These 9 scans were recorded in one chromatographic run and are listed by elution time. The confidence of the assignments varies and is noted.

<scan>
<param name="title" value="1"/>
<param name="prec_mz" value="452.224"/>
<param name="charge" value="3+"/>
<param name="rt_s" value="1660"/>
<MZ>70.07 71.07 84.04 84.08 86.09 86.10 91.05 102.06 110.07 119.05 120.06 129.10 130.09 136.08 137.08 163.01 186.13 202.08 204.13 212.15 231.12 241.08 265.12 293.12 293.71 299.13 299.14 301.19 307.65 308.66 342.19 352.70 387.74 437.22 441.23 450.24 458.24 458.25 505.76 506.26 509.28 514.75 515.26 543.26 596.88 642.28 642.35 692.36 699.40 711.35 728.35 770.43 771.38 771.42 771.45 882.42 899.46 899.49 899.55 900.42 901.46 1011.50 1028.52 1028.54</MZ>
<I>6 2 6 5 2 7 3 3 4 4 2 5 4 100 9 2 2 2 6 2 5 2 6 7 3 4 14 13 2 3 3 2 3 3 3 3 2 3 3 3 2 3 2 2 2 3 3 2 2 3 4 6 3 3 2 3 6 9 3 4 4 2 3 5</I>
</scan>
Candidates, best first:
1. YYEEANRQPGK | almost certain, 99%
Organism: Mycolicibacterium smegmatis
Observed mass: 1353.650 Da
Residues the ladder does not order: N6-Q8, G10-K11
Fragment matches:
| m/z | ion |
|---|---|
| 70.07 | immonium P |
| 84.04 | immonium E-H2O |
| 102.06 | immonium E |
| 129.10 | y1-H2O |
| 130.09 | y1-NH3 |
| 136.08 | immonium Y |
| 137.08 | immonium Y iso1 |
| 204.13 | y2 |
| 265.12 | internal YE-CO |
| 293.12 | internal YE |
| 299.14 | a2 |
| 301.19 | y3 |
| 342.19 | internal ANR |
| 441.23 | y8-H2O++ |
| 450.24 | y8++ |
| 505.76 | y9-H2O++ |
| 506.26 | y9-NH3++ |
| 699.40 | y6 |
| 770.43 | y7 |
| 899.46 | y8 |
| 1011.50 | y9-NH3 |
| 1028.52 | y9 |

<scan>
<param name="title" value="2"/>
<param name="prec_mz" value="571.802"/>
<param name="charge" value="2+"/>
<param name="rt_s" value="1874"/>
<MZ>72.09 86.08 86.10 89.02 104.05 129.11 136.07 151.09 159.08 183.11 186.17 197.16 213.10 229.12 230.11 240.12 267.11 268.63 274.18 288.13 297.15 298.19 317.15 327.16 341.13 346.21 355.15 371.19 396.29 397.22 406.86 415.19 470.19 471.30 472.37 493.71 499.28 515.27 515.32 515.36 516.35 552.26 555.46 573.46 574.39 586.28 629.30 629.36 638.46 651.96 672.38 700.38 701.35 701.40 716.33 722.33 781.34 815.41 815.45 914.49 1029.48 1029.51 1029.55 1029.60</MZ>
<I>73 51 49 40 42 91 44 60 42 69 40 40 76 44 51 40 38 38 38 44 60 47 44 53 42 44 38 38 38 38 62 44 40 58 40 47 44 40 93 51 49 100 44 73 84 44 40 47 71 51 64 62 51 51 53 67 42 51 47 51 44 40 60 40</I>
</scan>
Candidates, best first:
1. LDVDANPATAR | about even, 45%
2. IDVDANPATAR | about even, 45%
I/L variants: identical fragment masses.
Observed mass: 1141.589 Da
Fragment matches, taking the likeliest candidate:
| m/z | ion |
|---|---|
| 229.12 | b2 |
| 700.38 | y7 |
| 815.41 | y8 |
| 1029.48 | y10 |

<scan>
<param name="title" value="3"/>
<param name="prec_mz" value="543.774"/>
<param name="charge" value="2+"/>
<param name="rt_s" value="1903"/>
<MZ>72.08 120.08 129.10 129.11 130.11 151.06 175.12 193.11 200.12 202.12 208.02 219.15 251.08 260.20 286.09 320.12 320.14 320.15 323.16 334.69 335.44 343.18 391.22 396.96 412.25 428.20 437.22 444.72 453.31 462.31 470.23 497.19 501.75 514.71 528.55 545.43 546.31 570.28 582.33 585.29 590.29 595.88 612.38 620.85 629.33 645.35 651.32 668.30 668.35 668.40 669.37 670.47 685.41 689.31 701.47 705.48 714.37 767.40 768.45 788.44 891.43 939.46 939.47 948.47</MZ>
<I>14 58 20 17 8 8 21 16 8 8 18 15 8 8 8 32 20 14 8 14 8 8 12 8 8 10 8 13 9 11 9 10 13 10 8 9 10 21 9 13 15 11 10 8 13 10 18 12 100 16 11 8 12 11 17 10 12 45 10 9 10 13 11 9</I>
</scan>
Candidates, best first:
1. FGDVGGELHR | highly likely, 90%
Organism: Mycolicibacterium smegmatis
Observed mass: 1085.533 Da
Residues the ladder does not order: G2-D3, G5-H9
Fragment matches:
| m/z | ion |
|---|---|
| 120.08 | immonium F |
| 175.12 | y1 |
| 320.12 | b3 |
| 651.32 | y6-NH3 |
| 668.35 | y6 |
| 939.46 | y9 |

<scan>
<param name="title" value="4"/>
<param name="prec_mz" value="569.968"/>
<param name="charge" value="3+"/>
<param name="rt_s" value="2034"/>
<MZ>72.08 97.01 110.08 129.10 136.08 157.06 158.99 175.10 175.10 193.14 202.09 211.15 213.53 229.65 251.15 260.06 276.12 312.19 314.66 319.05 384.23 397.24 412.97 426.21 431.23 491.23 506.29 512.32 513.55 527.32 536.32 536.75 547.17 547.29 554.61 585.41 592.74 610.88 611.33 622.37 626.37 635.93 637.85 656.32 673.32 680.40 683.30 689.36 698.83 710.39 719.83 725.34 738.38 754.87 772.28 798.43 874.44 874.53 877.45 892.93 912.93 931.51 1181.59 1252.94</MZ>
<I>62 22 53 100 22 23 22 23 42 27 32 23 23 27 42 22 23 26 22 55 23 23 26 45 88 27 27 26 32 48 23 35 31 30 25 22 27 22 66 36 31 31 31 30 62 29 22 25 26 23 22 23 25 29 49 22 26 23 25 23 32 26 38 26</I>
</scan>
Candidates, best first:
1. AKEQQLHSLTYAYR | about even, 60%
Observed mass: 1706.882 Da
Fragment matches:
| m/z | ion |
|---|---|
| 136.08 | immonium Y |
| 673.32 | y5 |
| 754.87 | y12++ |

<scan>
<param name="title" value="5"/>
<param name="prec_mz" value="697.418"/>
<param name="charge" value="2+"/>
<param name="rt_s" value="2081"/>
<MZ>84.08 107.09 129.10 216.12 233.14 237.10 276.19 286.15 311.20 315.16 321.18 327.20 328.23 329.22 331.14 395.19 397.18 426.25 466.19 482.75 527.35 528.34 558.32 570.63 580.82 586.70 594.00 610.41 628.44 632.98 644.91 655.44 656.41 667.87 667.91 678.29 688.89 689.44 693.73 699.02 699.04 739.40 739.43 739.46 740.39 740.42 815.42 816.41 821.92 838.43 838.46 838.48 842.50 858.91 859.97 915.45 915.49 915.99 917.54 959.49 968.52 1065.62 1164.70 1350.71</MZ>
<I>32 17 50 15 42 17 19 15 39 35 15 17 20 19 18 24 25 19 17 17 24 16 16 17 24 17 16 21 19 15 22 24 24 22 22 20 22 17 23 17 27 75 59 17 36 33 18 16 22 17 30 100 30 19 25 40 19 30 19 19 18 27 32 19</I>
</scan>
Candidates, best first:
1. KTVNIVPVARPEA | highly likely, 90%
Organism: Mycolicibacterium smegmatis
Observed mass: 1392.821 Da
Residues the ladder does not order: K1-V3, N4-I5, P7-A13
Fragment matches:
| m/z | ion |
|---|---|
| 84.08 | immonium K-NH3 |
| 311.20 | b3-H2O |
| 329.22 | b3 |
| 688.89 | precursor-NH3++ |
| 739.40 | y7 |
| 838.48 | y8 |
| 1065.62 | y10 |

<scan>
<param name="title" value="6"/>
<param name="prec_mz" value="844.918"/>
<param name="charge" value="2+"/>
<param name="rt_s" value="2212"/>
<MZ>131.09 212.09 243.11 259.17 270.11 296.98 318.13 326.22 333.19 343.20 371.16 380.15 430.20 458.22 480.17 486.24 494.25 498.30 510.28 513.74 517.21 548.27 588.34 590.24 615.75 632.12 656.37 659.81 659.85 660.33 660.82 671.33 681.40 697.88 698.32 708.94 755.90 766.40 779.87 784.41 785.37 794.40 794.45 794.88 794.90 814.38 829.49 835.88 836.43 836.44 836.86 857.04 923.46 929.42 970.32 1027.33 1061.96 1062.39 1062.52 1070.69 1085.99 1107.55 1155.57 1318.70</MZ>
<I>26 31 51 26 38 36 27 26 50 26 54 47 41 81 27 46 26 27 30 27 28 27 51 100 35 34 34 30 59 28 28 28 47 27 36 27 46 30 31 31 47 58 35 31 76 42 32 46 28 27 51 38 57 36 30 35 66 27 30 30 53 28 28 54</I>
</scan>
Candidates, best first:
1. TPGDPNALYGDGVVTGR | highly likely, 90%
Organism: Mycolicibacterium smegmatis
Observed mass: 1687.821 Da
Residues the ladder does not order: P2-D4, P5-L8, G10-D11, G12-V14, T15-R17
Fragment matches:
| m/z | ion |
|---|---|
| 333.19 | y3 |
| 371.16 | b4 |
| 588.34 | y6 |
| 659.85 | y13++ |
| 785.37 | y16-H2O++ |
| 794.40 | y16++ |
| 794.90 | y16++ iso1 |
| 923.46 | y9 |
| 929.42 | b9 |
| 1318.70 | y13 |

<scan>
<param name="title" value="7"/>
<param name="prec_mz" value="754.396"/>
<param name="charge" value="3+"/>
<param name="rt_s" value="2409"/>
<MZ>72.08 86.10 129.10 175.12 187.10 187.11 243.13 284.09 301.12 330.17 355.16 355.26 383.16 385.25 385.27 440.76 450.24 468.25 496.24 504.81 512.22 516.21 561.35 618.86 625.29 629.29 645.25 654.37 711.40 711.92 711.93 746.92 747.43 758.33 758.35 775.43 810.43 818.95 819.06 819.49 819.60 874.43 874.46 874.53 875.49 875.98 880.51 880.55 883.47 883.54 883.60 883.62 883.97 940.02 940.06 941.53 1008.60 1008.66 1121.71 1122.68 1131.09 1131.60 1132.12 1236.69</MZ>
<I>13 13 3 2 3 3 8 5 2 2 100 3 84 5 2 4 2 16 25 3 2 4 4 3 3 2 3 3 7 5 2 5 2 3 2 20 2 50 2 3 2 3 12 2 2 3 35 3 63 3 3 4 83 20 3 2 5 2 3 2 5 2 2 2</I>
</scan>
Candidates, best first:
1. [Gln->pyro-Glu]-QGDVIESGANADIKPGNNLPLR | almost certain, 99%
Organism: Mycolicibacterium smegmatis
Observed mass: 2260.166 Da
Residues the ladder does not order: Q1-D3, P15-L19, P20-L21
Fragment matches:
| m/z | ion |
|---|---|
| 72.08 | immonium V |
| 86.10 | immonium L/I |
| 175.12 | y1 |
| 243.13 | internal IE |
| 284.09 | b3 |
| 301.12 | internal NAD |
| 355.16 | a4 |
| 383.16 | b4 |
| 385.25 | y3 |
| 440.76 | y8++ |
| 468.25 | a5 |
| 496.24 | b5 |
| 504.81 | y9++ |
| 561.35 | y10++ |
| 618.86 | y11++ |
| 625.29 | b6 |
| 654.37 | y12++ |
| 711.40 | y13++ |
| 746.92 | y14++ |
| 775.43 | y15++ |
| 810.43 | y16-NH3++ |
| 818.95 | y16++ |
| 874.46 | y17-H2O++ |
| 880.51 | y8 |
| 883.47 | y17++ |
| 940.02 | y18++ |
| 1008.60 | y9 |
| 1131.09 | precursor++ |
| 1236.69 | y11 |

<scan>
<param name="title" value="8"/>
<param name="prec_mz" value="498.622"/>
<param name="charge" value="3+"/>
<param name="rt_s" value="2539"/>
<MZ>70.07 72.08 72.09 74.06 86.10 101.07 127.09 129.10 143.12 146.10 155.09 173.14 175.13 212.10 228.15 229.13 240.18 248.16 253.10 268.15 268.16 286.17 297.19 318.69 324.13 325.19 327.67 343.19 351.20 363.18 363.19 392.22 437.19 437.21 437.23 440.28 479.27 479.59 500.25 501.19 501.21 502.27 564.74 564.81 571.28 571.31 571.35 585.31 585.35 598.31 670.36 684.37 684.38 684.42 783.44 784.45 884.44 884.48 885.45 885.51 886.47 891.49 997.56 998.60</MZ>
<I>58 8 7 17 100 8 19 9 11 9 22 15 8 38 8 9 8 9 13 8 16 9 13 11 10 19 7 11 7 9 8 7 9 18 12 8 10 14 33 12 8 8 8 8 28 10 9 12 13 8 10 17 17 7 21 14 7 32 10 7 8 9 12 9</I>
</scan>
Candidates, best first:
1. GPGLTAITVLAHDTK | almost certain, 99%
Organism: Mycolicibacterium smegmatis
Observed mass: 1492.844 Da
Residues the ladder does not order: G1-G3, T5-A6, T14-K15
Fragment matches:
| m/z | ion |
|---|---|
| 70.07 | immonium P |
| 72.08 | immonium V |
| 86.10 | immonium L/I |
| 127.09 | a2 |
| 129.10 | y1-H2O |
| 212.10 | b3 |
| 248.16 | y2 |
| 286.17 | internal LTA |
| 297.19 | a4 |
| 325.19 | b4 |
| 363.19 | y3 |
| 392.22 | y7++ |
| 479.27 | b6-H2O |
| 500.25 | y4 |
| 571.28 | y5 |
| 684.37 | y6 |
| 783.44 | y7 |
| 884.48 | y8 |
| 997.56 | y9 |

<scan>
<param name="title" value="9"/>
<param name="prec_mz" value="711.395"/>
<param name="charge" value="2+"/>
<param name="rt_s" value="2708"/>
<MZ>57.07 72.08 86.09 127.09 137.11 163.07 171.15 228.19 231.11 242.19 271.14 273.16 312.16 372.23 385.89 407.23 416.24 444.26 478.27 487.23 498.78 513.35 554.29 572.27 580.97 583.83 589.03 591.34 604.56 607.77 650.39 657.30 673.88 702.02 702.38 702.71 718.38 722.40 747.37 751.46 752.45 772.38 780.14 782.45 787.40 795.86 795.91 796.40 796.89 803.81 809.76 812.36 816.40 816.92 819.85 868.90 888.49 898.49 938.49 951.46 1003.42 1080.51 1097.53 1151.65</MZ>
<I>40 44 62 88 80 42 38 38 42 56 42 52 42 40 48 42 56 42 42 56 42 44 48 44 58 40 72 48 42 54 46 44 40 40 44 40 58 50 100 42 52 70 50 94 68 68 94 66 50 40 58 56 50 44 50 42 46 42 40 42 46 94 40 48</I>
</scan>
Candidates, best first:
1. [Gln->pyro-Glu]-QFLAEVTHPGIVK | highly likely, 90%
Organism: Mycolicibacterium smegmatis
Observed mass: 1420.775 Da
Residues the ladder does not order: Q1-E5, P9-K13
Fragment matches:
| m/z | ion |
|---|---|
| 72.08 | immonium V |
| 86.09 | immonium L/I |
| 231.11 | a2 |
| 513.35 | y5 |
| 572.27 | b5 |
| 650.39 | y6 |
| 702.38 | precursor-H2O++ |
| 751.46 | y7 |
| 772.38 | b7 |

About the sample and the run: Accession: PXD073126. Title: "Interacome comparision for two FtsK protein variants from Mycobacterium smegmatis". The sample derives from Mycolicibacterium smegmatis MKD8. Experimental condition: material: cell lysate; genotype: N-terminally truncated FtsK-HaloTag (sFtsK-HT); time: exponential phase (OD600 about 0.8); extract: HaloTag affinity pull-down, on-bead tryptic digest. Cleavage enzyme: trypsin. The instrument was Synapt XS.